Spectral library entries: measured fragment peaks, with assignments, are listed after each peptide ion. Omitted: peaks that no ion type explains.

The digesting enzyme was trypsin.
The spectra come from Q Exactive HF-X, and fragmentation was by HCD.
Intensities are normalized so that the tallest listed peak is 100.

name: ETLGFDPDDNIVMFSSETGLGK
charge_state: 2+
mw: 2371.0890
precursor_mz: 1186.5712
data:
  - {mz: 120.083, intensity: 23, ion: "Imm-F"}
  - {mz: 171.115, intensity: 11, ion: "int. LG"}
  - {mz: 204.137, intensity: 30, ion: "y2"}
  - {mz: 213.090, intensity: 34, ion: "b2-18"}
  - {mz: 231.101, intensity: 19, ion: "b2"}
  - {mz: 320.128, intensity: 24, ion: "int. GFD"}
  - {mz: 326.176, intensity: 52, ion: "b3-18"}
  - {mz: 328.119, intensity: 13, ion: "int. DPD"}
  - {mz: 374.246, intensity: 29, ion: "y4"}
  - {mz: 383.198, intensity: 51, ion: "b4-18"}
  - {mz: 401.210, intensity: 22, ion: "b4"}
  - {mz: 433.215, intensity: 57, ion: "int. LGFD"}
  - {mz: 442.163, intensity: 15, ion: "int. PDDN"}
  - {mz: 475.295, intensity: 35, ion: "y5"}
  - {mz: 520.285, intensity: 17, ion: "a5"}
  - {mz: 530.270, intensity: 22, ion: "b5-18"}
  - {mz: 548.279, intensity: 12, ion: "b5"}
  - {mz: 555.248, intensity: 29, ion: "int. PDDNI"}
  - {mz: 604.341, intensity: 12, ion: "y6"}
  - {mz: 645.298, intensity: 19, ion: "b6-18"}
  - {mz: 654.319, intensity: 13, ion: "int. PDDNIV"}
  - {mz: 663.306, intensity: 24, ion: "b6"}
  - {mz: 691.373, intensity: 30, ion: "y7"}
  - {mz: 778.405, intensity: 74, ion: "y8"}
  - {mz: 855.419, intensity: 28, ion: "y16^2"}
  - {mz: 925.476, intensity: 70, ion: "y9"}
  - {mz: 1056.518, intensity: 100, ion: "y10"}
  - {mz: 1155.588, intensity: 89, ion: "y11"}
  - {mz: 1199.541, intensity: 16, ion: "b11-18"}
  - {mz: 1268.682, intensity: 14, ion: "y12"}
  - {mz: 1382.724, intensity: 15, ion: "y13"}
  - {mz: 1709.830, intensity: 79, ion: "y16"}
  - {mz: 1824.865, intensity: 20, ion: "y17"}
Match confidence: almost certain, 99%

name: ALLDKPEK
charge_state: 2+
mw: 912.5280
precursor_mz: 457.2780
data:
  - {mz: 129.104, intensity: 23, ion: "y1-18"}
  - {mz: 130.089, intensity: 8, ion: "y1-17"}
  - {mz: 147.115, intensity: 15, ion: "y1"}
  - {mz: 157.136, intensity: 100, ion: "a2"}
  - {mz: 185.131, intensity: 40, ion: "b2"}
  - {mz: 227.106, intensity: 5, ion: "int. PE"}
  - {mz: 244.132, intensity: 5, ion: "int. DK"}
  - {mz: 276.158, intensity: 3, ion: "y2"}
  - {mz: 355.202, intensity: 7, ion: "y3-18"}
  - {mz: 365.217, intensity: 17, ion: "y6^2"}
  - {mz: 373.214, intensity: 50, ion: "y3"}
  - {mz: 421.760, intensity: 15, ion: "y7^2"}
  - {mz: 483.299, intensity: 3, ion: "y4-18"}
  - {mz: 501.310, intensity: 24, ion: "y4"}
  - {mz: 598.324, intensity: 3, ion: "y5-18"}
  - {mz: 616.339, intensity: 28, ion: "y5"}
  - {mz: 711.411, intensity: 5, ion: "y6-18"}
  - {mz: 729.425, intensity: 67, ion: "y6"}
  - {mz: 842.508, intensity: 4, ion: "y7"}
Match confidence: almost certain, 99%